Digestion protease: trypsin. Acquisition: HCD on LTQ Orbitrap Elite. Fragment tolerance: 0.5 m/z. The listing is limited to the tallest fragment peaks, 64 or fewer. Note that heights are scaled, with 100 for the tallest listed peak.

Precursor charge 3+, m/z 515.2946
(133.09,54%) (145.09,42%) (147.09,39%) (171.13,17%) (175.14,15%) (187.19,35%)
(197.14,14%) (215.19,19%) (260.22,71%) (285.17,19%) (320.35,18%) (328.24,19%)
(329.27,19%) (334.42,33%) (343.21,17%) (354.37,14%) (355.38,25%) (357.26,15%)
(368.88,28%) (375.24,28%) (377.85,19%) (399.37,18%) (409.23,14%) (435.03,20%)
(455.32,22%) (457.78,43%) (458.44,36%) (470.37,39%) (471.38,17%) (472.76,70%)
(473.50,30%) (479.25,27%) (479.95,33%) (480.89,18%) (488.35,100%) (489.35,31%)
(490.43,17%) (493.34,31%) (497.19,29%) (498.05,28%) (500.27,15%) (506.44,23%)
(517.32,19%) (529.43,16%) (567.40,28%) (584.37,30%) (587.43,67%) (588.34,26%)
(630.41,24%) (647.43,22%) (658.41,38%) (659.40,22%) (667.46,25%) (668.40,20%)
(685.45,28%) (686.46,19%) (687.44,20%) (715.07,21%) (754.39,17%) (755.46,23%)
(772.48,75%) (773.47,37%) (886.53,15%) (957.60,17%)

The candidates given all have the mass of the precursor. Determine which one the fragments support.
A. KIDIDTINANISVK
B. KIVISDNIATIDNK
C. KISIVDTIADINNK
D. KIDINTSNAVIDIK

Choice D (KIDINTSNAVIDIK). In terms of matched b and y ions, the counts are 6 for A, 5 for B, 6 for C and 17 for D.

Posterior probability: 99%
Assigned peaks: 147.09 -> y1+, 260.22 -> y2+, 343.21 -> b6++, 357.26 -> b3+, 375.24 -> y3+, 377.85 -> b7-H2O++ or y7-H2O++, 470.37 -> b4+, 479.25 -> b9++, 488.35 -> y4+, 489.35 -> y4+ iso1, 584.37 -> b5+, 587.43 -> y5+, 588.34 -> y5+ iso1, 658.41 -> y6+, 667.46 -> b6-H2O+, 685.45 -> b6+, 755.46 -> y7-NH3+ or b7-NH3+, 772.48 -> y7+ or b7+, 886.53 -> b8+, 957.60 -> b9+